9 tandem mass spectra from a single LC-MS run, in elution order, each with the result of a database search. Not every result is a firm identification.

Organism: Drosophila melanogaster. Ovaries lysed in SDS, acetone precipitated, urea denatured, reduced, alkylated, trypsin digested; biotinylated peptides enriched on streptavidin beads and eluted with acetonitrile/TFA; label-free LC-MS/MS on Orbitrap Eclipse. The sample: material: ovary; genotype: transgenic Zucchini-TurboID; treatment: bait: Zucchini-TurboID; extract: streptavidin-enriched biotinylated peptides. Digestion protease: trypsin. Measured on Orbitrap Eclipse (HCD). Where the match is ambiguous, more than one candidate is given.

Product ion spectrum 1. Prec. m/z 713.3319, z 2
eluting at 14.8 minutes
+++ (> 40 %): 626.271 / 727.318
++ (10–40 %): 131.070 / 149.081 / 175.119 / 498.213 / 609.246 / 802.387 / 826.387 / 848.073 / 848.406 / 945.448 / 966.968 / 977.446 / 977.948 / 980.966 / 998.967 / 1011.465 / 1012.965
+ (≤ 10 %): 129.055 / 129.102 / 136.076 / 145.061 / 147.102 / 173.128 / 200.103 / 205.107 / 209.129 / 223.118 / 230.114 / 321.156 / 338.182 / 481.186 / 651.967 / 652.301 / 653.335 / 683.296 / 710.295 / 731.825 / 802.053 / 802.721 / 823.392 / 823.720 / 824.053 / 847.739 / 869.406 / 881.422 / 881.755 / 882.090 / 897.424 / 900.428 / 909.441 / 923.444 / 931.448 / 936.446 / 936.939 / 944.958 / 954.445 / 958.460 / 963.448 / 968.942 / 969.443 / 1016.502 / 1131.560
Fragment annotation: -
Call: no peptide assigned
A peptide near this m/z would explain some peaks: SGTHNM[+15.9949]YREYRDLTVGGAVTQC[+57.0215]YR/4 at m/z 713.33, with b2 = 145.061 | y1 = 175.119 | y2 = 338.182 | y3 = 498.213 | y4 = 626.271 | y5 = 727.318 | y6 = 826.387 | y7 = 897.424 | y8 = 954.445 | y9 = 1011.465

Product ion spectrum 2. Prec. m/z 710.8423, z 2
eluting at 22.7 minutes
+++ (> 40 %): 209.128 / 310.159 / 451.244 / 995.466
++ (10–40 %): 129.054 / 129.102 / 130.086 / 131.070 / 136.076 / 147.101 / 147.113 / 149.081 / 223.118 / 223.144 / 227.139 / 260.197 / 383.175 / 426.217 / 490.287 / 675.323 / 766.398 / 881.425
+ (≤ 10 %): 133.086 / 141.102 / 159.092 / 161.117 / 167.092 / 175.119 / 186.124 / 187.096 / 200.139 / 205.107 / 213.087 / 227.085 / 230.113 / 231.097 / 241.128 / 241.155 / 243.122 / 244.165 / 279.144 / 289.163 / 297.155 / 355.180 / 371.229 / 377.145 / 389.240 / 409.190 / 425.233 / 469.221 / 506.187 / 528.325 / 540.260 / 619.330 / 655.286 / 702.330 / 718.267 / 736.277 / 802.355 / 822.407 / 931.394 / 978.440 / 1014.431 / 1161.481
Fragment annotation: -
Call: no reliable match

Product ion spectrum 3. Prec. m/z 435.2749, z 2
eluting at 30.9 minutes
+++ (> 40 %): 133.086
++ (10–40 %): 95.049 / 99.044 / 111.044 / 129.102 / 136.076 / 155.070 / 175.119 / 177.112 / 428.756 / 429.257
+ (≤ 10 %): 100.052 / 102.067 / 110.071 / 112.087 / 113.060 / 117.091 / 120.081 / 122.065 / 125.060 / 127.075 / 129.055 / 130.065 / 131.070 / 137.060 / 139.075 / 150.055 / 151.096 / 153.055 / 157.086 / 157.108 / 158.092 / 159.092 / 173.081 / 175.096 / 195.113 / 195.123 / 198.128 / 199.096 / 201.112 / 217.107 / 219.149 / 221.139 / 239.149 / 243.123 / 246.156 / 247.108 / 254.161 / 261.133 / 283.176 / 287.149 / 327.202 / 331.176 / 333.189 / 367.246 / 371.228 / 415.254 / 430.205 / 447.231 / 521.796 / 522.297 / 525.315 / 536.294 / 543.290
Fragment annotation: y1 +R = 175.119 | y2 +A = 246.156 | y7^2 = 371.228 | b3 +KGP = 283.176 | y1-18 = 157.108 | y1-17 = 158.092 | immonium R-17 = 112.087
Call: KGPGRKAR [0.50] / something else [0.50]

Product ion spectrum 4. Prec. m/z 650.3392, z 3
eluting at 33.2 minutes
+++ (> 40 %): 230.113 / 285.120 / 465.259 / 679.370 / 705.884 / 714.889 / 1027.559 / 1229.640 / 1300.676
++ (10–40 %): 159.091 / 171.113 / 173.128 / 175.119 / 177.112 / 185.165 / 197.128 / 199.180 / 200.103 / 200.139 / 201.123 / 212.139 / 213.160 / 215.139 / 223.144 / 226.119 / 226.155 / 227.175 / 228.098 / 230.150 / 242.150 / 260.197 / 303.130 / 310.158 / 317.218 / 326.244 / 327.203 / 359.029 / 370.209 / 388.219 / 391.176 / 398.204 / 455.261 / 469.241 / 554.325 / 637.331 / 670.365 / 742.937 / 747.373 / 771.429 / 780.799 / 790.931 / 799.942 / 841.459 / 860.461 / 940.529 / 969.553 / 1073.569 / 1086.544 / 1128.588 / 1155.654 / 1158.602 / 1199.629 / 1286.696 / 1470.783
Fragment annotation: -
Call: unassigned

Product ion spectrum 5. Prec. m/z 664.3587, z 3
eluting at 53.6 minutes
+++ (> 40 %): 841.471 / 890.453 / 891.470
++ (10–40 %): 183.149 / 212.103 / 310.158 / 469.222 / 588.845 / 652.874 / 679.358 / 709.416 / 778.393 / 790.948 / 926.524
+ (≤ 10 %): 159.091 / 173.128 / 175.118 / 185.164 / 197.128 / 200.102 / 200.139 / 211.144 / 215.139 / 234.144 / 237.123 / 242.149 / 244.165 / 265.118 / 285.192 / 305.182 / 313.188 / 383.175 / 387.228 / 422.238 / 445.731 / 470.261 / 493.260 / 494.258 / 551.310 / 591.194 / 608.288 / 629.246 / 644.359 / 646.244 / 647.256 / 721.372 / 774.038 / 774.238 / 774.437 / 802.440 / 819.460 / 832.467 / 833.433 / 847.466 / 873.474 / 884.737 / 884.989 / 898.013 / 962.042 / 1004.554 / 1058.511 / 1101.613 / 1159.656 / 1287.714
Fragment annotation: -
Call: unidentified

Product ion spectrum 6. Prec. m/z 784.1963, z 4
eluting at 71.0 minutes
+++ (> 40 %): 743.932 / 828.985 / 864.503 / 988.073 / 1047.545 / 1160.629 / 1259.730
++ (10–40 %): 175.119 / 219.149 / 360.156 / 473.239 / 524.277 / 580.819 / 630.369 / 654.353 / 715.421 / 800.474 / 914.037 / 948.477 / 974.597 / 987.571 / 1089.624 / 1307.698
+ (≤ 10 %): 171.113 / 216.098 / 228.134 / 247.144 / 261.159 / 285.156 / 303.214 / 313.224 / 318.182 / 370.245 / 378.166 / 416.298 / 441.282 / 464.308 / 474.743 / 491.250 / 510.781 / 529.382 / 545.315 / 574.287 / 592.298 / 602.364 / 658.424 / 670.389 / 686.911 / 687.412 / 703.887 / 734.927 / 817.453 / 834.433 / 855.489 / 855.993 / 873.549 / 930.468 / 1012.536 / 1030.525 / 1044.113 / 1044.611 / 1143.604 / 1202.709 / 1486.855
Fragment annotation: y1 +R = 175.119 | y2 +K = 303.214 | y3 +L = 416.298 | y4 +L = 529.382 | y5 +E = 658.424 | y7 +SK = 873.549 | y8 +T = 974.597 | y9 +D = 1089.624 | y9^2 = 545.315 | y10 +L = 1202.709 | y11 +G = 1259.730 | y11^2 = 630.369 | y12^2 +I = 686.911 | y13^2 +G = 715.421 | y14 +G = 1486.855 | y14^2 = 743.932 | y15^2 +L = 800.474 | y16^2 +G = 828.985 | y17^2 +A = 864.503 | y18^2 +V = 914.037 | y19^2 +F = 987.571 | y20^2 +I = 1044.113 | b3 +[+42.0106]-SFT = 378.166 | b4 +L = 491.250 | b5 +T = 592.298 | b7 +NK = 834.433 | b8 +N = 948.477 | b8^2 = 474.743 | b9 +V = 1047.545 | b9^2 = 524.277 | b10 +I = 1160.629 | b10^2 = 580.819 | b11 +F = 1307.698 | b11^2 = 654.353 | b12^2 +V = 703.887 | y14-18^2 = 734.927 | y17-17^2 = 855.993 | b3-18 = 360.156 | b4-18 = 473.239 | b5-18 = 574.287 | b8-18 = 930.468 | b9-17 = 1030.525 | b10-17 = 1143.604 | internal VA = 171.113 | internal TN = 216.098 | internal FV-28 = 219.149 | internal VAG = 228.134 | internal FV = 247.144 | internal IF = 261.159 | internal GLGG = 285.156 | internal FVA = 318.182 | y12^2 isotope = 687.412 | y19^2 isotope = 988.073 | y20^2 isotope = 1044.611
Call: [+42.0106]-SFTLTNKNVIFVAGLGGIGLDTSKELLKR [0.99]
Chemical formula: C142H237N37O42
Theoretical neutral mass: 3132.7547 Da
Explained intensity: 95%
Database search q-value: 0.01

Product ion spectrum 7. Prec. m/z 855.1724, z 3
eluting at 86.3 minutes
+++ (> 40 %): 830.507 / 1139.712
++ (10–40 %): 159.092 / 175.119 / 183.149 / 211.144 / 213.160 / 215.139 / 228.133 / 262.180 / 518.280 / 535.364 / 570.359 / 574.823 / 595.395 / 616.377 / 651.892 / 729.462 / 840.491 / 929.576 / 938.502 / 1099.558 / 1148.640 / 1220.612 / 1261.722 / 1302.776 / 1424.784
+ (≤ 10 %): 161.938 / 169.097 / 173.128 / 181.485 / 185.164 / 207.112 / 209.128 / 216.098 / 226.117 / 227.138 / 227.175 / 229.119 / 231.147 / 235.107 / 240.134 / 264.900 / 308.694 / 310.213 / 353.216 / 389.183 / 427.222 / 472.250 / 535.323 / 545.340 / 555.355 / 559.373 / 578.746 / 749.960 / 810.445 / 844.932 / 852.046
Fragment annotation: -
Call: unassigned

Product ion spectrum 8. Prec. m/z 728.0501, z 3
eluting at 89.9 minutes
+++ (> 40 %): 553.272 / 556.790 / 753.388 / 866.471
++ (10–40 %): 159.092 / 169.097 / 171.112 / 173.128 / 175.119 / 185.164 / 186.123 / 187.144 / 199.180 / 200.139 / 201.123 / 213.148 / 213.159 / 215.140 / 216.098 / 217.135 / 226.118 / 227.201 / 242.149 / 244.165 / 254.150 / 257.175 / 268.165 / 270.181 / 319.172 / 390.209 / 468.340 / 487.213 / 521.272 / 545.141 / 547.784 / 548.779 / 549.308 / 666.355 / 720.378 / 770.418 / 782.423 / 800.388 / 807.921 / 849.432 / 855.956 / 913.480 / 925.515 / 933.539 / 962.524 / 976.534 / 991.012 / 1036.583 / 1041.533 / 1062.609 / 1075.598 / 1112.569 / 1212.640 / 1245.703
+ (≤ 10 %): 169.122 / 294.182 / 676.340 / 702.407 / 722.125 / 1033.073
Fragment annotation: y1 +R = 175.119 | y8 = 1041.533 | y8^2 = 521.272 | y9 +A = 1112.569 | y9^2 = 556.790 | y14^2 = 800.388 | y9-18^2 = 547.784 | b13-18^2 = 676.340 | a2 = 199.180
Call: ILVEKGAETEAMPELKHMR [0.45] / something else [0.55]

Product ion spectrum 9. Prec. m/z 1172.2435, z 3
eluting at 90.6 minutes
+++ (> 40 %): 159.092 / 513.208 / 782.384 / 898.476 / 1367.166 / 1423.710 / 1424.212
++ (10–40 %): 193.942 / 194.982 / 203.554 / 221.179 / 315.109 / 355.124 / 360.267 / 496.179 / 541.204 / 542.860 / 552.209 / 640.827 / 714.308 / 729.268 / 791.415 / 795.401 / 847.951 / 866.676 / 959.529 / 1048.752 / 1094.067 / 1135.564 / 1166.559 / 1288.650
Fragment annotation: y10^2 = 640.827 | y13^2 +SIT = 791.415 | y14^2 +L = 847.951 | y15^2 +T = 898.476 | y18^2 +LYD = 1094.067 | y23^2 = 1367.166 | y24^2 +L = 1423.710 | b3 +[-17.0265]-QEN = 355.124 | b4 +W = 541.204 | b6 +KL = 782.384 | y9-17 = 1135.564 | a4 = 513.208 | precursor-17^3 = 1166.559 | internal C[+57.0215]DLY = 552.209 | immonium W = 159.092 | y24^2 isotope = 1424.212
Call: [-17.0265]-QENWKLGTLC[+57.0215]DLYDTLSITQSVIFC[+57.0215]NTRR [0.90]
Chemical formula: C153H240N42O49S2
Theoretical neutral mass: 3513.7021 Da
Explained intensity: 70%
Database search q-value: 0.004